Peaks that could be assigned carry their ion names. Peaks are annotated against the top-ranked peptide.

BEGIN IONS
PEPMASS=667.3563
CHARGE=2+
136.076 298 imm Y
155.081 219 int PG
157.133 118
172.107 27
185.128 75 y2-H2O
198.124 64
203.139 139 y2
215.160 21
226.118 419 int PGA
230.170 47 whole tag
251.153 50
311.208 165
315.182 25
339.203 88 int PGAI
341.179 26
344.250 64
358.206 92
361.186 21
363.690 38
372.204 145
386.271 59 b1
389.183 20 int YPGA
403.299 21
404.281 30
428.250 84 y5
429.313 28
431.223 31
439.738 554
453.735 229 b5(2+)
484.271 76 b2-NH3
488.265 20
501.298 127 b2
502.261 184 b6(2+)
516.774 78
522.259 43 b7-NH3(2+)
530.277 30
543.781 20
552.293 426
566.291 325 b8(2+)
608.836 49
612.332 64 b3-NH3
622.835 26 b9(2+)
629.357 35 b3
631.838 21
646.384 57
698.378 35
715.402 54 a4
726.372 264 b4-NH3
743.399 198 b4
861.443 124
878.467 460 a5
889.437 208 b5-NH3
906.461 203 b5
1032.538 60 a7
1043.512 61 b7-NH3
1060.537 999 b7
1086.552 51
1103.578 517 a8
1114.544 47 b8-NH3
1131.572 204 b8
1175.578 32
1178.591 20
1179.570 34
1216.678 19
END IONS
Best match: (+229.16)-RDQNYPGAIA, high, 99%
PTMs: a TMT 6/10/11-plex tag on the N-terminus
Elemental formula: C55[13C]4H93N16[15N]O18
Mass error: -0.6 ppm
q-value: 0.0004
Protein: Protease 1 (P15636)
Position in protein: 342-351
Neutral mass: 1332.698 Da
Peptide ends: one end was not made by the enzyme
Order taken from the database: none

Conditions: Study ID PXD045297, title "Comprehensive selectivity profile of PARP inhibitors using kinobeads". Organism: Homo sapiens. Recorded for this sample: material: lysate mix of HEK293, K-562, HepG2 cells and placenta; method: kinobeads pull-down, TMT labelled. The digestion used trypsin.